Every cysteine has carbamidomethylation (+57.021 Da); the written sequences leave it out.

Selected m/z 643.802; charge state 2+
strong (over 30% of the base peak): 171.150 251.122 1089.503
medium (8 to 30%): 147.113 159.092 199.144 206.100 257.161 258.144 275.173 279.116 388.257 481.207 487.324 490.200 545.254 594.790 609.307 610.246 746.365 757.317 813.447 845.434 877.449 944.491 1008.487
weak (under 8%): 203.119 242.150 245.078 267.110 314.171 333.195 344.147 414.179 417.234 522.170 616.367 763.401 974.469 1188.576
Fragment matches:
ion	m/z
y1	147.113
y2	275.173
y3	388.257
y4	487.324
y5	616.367
y6	763.401
y7	877.449
y8	1008.487
b2	279.116
y2-18	257.161
y2-17	258.144
y7-64	813.447
y8-64	944.491
a2	251.122
internal LQ	242.150
internal NM(ox)EV	490.200
internal MNM(ox)E	522.170
ID: MFMNM(ox)EVLQK - 99%
Modified residues: oxidation on M5
Elemental formula: C55H91N13O16S3
Cleavages seen: 8 of 9
Precursor neutral mass: 1285.589 Da
Residues whose order the peaks leave open: M1-F2
Apparently also in the isolation window: VVDEVHEFWK, charge 2, m/z 644.32; its peaks: b2 199.144, b3 314.171, y2 333.195, y4 609.307, y5 746.365, y6 845.434, y7 974.469, y8 1089.503, y9 1188.576

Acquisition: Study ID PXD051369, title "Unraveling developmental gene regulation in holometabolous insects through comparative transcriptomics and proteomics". organism=Bombyx mori. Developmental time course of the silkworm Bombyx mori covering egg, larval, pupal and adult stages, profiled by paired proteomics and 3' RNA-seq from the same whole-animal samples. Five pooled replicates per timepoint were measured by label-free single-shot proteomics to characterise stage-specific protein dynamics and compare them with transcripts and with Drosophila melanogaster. Sample conditions: material: whole animal; time: pupa, day 3 post-pupation; stage: pupa. Protease: trypsin. Spectra were acquired by HCD fragmentation; the instrument was Orbitrap Exploris 480.